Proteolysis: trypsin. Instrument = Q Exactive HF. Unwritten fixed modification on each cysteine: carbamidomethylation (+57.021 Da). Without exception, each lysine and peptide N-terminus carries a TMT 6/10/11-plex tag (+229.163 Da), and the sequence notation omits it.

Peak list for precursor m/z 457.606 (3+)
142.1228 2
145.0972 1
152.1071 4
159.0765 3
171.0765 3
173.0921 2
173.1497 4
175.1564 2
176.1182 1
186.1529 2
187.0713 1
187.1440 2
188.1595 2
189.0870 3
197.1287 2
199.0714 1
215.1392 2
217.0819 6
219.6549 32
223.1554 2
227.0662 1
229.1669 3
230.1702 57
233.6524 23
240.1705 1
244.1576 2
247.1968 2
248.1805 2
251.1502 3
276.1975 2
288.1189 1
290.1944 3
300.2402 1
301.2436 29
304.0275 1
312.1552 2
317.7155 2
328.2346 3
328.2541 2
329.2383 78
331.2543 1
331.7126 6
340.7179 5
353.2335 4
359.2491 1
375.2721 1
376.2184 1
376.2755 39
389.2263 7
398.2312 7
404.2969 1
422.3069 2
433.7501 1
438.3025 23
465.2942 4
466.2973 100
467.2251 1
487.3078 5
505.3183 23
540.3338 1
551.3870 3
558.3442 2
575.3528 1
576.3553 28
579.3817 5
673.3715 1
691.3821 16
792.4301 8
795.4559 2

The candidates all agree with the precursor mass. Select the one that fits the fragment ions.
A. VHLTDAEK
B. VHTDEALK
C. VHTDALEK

A, that is, VHLTDAEK. Matches (b and y ions) = 14 for A, 4 for B and 6 for C.

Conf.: secure
Ions assigned: 376.2755 y1, 505.3183 y2, 576.3553 y3, 691.3821 y4, 792.4301 y5, 329.2383 b1, 466.2973 b2, 233.6524 b2^2, 579.3817 b3, 290.1944 b3^2, 340.7179 b4^2, 795.4559 b5, 398.2312 b5^2, 433.7501 b6^2, 359.2491 y1-NH3, 487.3078 y2-H2O, 244.1576 y2-H2O^2, 558.3442 y3-H2O, 673.3715 y4-H2O, 331.7126 b4-H2O^2, 389.2263 b5-H2O^2, 301.2436 a1, 438.3025 a2, 551.3870 a3, 159.0765 int. DA-CO, 187.0713 int. DA, 187.1440 int. LT-CO, 189.0870 int. TD-CO, 197.1287 int. LT-H2O, 199.0714 int. TD-H2O, 215.1392 int. LT, 217.0819 int. TD, 223.1554 int. HL-CO, 251.1502 int. HL, 288.1189 int. TDA, 467.2251 int. HLTD, 230.1702 intact tag